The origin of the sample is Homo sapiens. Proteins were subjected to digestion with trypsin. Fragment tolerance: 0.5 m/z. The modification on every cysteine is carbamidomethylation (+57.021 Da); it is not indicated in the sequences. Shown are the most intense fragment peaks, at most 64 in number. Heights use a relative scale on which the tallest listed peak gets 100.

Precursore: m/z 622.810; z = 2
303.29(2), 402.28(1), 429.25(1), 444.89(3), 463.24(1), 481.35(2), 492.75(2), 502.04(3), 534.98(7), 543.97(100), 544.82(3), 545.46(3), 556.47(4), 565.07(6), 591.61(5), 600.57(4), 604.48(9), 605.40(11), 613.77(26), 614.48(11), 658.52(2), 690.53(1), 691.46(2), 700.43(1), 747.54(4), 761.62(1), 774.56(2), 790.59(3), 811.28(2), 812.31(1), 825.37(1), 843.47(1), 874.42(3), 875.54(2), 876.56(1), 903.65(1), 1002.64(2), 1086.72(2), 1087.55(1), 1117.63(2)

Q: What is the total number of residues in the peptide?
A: It contains 11 residues.

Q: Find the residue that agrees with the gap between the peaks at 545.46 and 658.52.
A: It works out to 113.06, which fits leucine or isoleucine (L/I) (residue mass 113.08).

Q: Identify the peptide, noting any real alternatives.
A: GTPDTDLE[Methyl]VQR (probable, 90%)

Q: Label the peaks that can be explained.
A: {"y(4)": 545.46, "y(5)": 658.52, "y(7)": 874.42, "y(9)^2": 543.97, "y(9)-18^2": 534.98, "precursor-18^2": 613.77, "y(7)+i": 875.54}

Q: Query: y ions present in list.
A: y4, y5, y7 and y9.

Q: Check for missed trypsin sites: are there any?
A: No site was missed.

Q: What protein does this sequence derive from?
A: Ataxin-1-like (ATXN1L, P0C7T5), residues 329 to 339.